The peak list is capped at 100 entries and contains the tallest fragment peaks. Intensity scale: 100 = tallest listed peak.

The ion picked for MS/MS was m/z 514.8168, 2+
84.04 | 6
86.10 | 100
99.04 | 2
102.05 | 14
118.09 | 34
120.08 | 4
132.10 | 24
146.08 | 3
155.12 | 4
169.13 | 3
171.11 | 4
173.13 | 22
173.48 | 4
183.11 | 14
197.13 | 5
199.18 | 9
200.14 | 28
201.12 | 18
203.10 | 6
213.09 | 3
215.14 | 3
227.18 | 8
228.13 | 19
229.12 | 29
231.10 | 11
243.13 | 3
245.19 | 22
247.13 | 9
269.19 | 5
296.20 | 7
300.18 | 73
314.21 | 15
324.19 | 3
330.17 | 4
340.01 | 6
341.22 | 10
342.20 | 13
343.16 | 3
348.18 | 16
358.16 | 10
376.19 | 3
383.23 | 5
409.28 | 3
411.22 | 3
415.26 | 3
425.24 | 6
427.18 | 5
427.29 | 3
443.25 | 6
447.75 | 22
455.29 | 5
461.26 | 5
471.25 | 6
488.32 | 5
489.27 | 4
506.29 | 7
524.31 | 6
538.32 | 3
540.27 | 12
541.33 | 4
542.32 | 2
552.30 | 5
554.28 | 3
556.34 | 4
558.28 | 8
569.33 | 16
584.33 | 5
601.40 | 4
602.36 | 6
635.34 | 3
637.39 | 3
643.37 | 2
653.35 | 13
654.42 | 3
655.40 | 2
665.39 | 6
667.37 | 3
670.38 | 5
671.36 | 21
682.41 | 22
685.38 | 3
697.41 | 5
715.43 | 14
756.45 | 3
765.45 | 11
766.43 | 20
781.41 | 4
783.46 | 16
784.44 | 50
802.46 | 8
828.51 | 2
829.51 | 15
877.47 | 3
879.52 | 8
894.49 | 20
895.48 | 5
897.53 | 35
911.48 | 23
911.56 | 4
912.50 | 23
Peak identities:
86.10 imm(L/I)
784.44 b7
897.53 b8
132.10 y1
173.13 a2
245.19 y2
671.36 b6
766.43 b7-H2O
201.12 b2
314.21 b3
715.43 y6
183.11 b2-H2O
102.05 imm(E)
653.35 b6-H2O
342.20 internal-DLI
540.27 b5-H2O
358.16 internal-IED
558.28 b5
879.52 b8-H2O
227.18 y2-H2O
296.20 b3-H2O
84.04 imm(E-H2O)
443.25 b4
471.25 internal-LIED
425.24 b4-H2O
455.29 internal-DLIL
697.41 y6-H2O
756.45 a7
643.37 a6
828.51 y7
Sequence: SLIEDLILL (0.98)
Chemical formula: C48H85N9O15 | Error: +2.5 ppm | Matched intensity: 45% | Bonds covered: 7 of 8 | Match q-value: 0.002 | From protein: Histone-lysine N-methyltransferase SMYD3 (SMYD3, Q9H7B4) | Order not shown by the fragments: S1-L2

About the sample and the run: The sample was taken from Homo sapiens. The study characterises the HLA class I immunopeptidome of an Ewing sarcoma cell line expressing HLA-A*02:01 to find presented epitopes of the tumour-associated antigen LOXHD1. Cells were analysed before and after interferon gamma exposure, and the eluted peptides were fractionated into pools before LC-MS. Experimental condition: run type: fraction series; strain: SK-N-MC expressing HLA-A*02:01; material: cells; health: Ewing sarcoma; treatment: untreated; extract: HLA class I peptides (bb7.2 immunoprecipitation); fraction: 8. No digest: the peptides were measured without adding a protease. Analysis was carried out on Orbitrap Fusion.